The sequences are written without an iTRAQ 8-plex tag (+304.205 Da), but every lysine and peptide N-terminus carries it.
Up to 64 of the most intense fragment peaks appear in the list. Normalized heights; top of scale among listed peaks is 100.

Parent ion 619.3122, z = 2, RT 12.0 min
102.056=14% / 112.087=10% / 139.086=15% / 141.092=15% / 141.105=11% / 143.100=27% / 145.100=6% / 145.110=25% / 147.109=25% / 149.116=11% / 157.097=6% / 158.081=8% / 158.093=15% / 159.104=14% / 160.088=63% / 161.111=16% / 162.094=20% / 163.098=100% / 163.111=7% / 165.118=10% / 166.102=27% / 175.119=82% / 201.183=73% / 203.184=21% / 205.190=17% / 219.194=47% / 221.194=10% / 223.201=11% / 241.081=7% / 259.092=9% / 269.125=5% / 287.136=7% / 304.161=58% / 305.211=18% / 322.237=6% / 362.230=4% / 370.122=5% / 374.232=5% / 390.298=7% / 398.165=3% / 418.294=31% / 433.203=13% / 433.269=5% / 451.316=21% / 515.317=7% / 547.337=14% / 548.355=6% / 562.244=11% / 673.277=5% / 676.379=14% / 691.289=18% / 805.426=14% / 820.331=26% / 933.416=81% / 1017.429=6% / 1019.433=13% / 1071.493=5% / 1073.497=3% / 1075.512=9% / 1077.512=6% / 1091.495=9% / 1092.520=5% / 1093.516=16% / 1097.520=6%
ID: LEEEEER
Probability correct: 99%
Precursor mass error: -3.4 ppm
Intensity explained: 30%
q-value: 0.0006
Observed mass: 1236.610 Da
Stretches of unproven order: none
Ion assignments:
- 175.12: y(1)
- 304.16: y(2)
- 433.20: y(3)
- 562.24: y(4)
- 691.29: y(5)
- 820.33: y(6)
- 418.29: b(1)
- 547.34: b(2)
- 676.38: b(3)
- 805.43: b(4)
- 158.09: y(1)-NH3
- 287.14: y(2)-NH3
- 673.28: y(5)-H2O
- 390.30: a(1)
- 102.06: E immonium
- 112.09: R-NH3 immonium
- 305.21: tag ion

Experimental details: Sample organism: Acanthochromis polyacanthus. The proteins had been digested by trypsin. MS/MS acquired on Q Exactive HF.